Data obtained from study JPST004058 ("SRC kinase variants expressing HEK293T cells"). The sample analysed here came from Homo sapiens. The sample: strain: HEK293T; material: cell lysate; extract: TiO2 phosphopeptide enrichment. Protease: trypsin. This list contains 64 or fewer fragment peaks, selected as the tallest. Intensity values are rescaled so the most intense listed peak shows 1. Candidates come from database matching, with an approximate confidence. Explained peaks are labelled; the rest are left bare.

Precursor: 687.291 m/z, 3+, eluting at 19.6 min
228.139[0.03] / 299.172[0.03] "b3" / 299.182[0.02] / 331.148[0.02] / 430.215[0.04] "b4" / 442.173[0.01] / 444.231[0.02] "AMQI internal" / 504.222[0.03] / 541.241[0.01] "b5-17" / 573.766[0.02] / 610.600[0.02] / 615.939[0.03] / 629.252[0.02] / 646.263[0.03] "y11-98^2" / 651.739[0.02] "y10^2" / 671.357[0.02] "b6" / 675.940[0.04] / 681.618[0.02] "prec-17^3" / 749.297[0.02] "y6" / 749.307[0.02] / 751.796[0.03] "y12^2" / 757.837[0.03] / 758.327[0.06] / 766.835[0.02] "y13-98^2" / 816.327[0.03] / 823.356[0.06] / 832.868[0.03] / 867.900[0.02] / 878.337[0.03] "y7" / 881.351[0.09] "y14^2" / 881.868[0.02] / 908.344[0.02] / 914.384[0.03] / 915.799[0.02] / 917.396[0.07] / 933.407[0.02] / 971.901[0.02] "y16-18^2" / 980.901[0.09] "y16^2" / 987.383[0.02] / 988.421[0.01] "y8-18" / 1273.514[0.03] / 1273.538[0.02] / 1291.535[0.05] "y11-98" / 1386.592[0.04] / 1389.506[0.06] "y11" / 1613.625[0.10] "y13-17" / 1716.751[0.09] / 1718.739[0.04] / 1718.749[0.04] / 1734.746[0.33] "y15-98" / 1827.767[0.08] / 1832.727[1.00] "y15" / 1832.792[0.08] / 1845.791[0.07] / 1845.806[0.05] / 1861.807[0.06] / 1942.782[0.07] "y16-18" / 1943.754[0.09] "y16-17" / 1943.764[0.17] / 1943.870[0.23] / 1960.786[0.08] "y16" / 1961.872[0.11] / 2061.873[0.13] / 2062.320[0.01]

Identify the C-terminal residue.
Lysine, i.e. K.

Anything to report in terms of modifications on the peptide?
Yes, this peptide has phosphorylation on S8.

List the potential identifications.
1) VQAMQISS[+79.9663]EKEEDDNEK (0.90)
2) VQAMQIS[+79.9663]SEKEEDDNEK (0.05)
Same sequence; the site is what is uncertain.

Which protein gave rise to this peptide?
Protein CDV3 homolog (CDV3, Q9UKY7), residues 100 to 116.

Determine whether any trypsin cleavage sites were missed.
1: after K10.